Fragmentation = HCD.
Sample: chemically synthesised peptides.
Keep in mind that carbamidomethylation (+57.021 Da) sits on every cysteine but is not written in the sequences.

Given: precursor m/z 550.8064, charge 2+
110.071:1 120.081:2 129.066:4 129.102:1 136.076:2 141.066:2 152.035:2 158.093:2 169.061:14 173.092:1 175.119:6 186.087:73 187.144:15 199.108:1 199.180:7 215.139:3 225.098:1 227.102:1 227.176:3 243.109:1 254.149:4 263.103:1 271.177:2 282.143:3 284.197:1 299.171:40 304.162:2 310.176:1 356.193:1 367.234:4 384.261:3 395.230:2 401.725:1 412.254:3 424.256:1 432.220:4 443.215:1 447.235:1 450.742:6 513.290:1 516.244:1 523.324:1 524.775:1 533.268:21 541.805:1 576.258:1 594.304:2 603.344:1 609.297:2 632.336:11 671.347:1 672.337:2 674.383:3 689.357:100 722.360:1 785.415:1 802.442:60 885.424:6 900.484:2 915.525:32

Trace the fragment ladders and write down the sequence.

Precursor at m/z 550.8064 and 2+, hence neutral mass 1099.598 Da.

y ions in order from the C-terminus, measured from water plus a proton (19.018):
y1 175.119: +156.101 = R
y2 304.162: +129.043 = E
y3 432.220: +128.058 = Q
y4 533.268: +101.048 = T
y5 632.336: +99.068 = V
y6 689.357: +57.021 = G
y7 802.442: +113.085 = L/I
y8 915.525: +113.083 = L/I
Intact peptide (MH+) less the final y ion: 185.08 = a gap, perhaps A + N, or G + Q

The b ions, taken from the N-terminus, build up from a proton (1.007):
b2 186.087: +185.080 = a gap, perhaps A + N, or G + Q
b3 299.171: +113.084 = L/I
b4 412.254: +113.083 = L/I

Partial sequence: {185.080}LLGVTQER. L stands for leucine or isoleucine, which have the same mass.

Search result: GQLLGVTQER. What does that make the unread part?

GQ weighs 185.080, for the gap of 185.080.
Whole peptide: calculated 1099.599 Da, measured 1099.598.

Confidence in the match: very high
Marked peaks: 689.36 = y6, 186.09 = b2, 802.44 = y7, 299.17 = b3, 915.53 = y8, 533.27 = y4, 169.06 = b2-NH3, 632.34 = y5, 199.18 = int. LL-CO, 175.12 = y1, 432.22 = y3, 227.18 = int. LL, 282.14 = b3-NH3, 384.26 = a4, 412.25 = b4, 395.23 = b4-NH3, 304.16 = y2, 672.34 = y6-NH3, 158.09 = a2, 271.18 = a3, 513.29 = y9-H2O++, 401.73 = y7++, 516.24 = y4-NH3, 671.35 = y6-H2O, 541.81 = parent-H2O++, 785.42 = y7-NH3, 284.20 = int. LLG
Likely co-fragmented peptide: TIYQFHYK, charge 2, m/z 550.28; its peaks: 215.14 = b2, 310.18 = y2, 447.24 = y3, 594.30 = y4, 722.36 = y5, 885.42 = y6